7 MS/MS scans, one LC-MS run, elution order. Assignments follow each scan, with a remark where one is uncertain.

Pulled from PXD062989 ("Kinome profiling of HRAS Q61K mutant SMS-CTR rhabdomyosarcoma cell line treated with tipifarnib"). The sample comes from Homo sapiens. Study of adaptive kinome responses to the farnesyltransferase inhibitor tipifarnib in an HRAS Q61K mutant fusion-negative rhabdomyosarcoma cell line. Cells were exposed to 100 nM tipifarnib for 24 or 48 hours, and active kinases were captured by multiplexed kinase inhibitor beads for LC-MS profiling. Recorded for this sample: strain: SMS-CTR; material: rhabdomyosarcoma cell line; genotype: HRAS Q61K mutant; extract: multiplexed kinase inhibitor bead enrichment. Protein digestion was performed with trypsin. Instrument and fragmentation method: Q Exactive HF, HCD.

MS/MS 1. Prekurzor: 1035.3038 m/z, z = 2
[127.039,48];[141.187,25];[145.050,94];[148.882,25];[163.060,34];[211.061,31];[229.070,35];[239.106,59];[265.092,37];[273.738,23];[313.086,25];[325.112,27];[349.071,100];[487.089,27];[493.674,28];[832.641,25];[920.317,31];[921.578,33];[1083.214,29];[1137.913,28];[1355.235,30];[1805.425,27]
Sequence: unassigned

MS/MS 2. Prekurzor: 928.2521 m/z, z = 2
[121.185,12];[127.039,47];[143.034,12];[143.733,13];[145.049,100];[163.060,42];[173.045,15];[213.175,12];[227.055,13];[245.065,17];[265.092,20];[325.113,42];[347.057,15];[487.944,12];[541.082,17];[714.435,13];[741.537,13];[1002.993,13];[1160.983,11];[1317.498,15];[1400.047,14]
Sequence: not identified

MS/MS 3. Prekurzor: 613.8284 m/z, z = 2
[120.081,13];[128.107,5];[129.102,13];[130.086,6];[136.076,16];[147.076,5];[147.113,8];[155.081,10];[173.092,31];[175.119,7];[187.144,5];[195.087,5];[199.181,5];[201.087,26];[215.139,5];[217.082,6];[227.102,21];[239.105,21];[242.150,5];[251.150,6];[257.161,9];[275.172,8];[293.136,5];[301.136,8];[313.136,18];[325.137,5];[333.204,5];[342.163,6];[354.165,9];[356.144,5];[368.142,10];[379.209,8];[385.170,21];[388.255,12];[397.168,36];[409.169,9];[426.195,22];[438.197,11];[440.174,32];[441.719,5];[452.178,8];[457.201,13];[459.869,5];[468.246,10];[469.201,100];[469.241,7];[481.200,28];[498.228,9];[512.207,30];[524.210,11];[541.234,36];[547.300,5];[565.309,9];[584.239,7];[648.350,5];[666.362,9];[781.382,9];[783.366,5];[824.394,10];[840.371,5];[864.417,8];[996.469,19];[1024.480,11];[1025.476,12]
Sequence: not identified

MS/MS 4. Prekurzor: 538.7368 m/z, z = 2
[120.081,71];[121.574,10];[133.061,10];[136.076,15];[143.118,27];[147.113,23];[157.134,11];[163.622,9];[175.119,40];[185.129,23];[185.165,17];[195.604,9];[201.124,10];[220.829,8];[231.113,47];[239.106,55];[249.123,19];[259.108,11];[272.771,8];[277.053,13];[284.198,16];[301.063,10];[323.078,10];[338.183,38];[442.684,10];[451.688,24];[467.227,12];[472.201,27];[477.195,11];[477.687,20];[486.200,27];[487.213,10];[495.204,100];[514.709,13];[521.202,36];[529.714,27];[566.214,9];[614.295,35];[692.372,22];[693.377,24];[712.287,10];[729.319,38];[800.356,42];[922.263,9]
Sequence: EFADFEYR (98%)
Calculated monoisotopic mass: 1075.4611 Da
Cleavages seen: 6 of 7
Protein: Protein LSM14 homolog A (LSM14A, Q8ND56)
Position in protein: 449-456
Residues whose order the peaks leave open: E1-F2
Identified fragments: {"Imm-F": 120.081, "Imm-Y": 136.076, "y1": 175.119, "a2": 249.123, "b2-H2O": 259.108, "y2": 338.183, "y3": 467.227, "y4": 614.295, "y5-NH3": 712.287, "y5": 729.319, "y6": 800.356}

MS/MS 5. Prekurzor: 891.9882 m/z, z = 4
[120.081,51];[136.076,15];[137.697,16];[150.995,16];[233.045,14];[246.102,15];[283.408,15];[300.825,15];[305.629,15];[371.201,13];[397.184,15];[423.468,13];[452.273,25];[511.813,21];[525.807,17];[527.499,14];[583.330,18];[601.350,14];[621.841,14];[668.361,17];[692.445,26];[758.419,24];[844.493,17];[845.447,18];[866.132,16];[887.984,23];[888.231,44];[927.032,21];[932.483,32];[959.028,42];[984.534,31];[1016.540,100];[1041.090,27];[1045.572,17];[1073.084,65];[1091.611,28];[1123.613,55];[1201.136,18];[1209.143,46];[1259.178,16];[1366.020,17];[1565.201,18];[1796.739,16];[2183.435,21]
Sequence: unknown

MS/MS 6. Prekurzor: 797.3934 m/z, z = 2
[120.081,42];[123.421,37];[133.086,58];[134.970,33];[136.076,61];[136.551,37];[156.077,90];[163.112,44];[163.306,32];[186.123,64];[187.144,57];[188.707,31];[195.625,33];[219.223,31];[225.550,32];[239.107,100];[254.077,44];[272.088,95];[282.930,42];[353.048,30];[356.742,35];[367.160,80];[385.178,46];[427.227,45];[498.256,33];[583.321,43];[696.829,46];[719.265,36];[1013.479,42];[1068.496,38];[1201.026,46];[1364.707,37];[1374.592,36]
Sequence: unidentified

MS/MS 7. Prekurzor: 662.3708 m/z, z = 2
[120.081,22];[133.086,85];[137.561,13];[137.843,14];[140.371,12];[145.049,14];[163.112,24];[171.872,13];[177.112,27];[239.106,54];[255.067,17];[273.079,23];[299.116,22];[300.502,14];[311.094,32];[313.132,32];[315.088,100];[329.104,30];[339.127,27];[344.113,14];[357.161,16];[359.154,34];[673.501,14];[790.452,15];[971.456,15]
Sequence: none found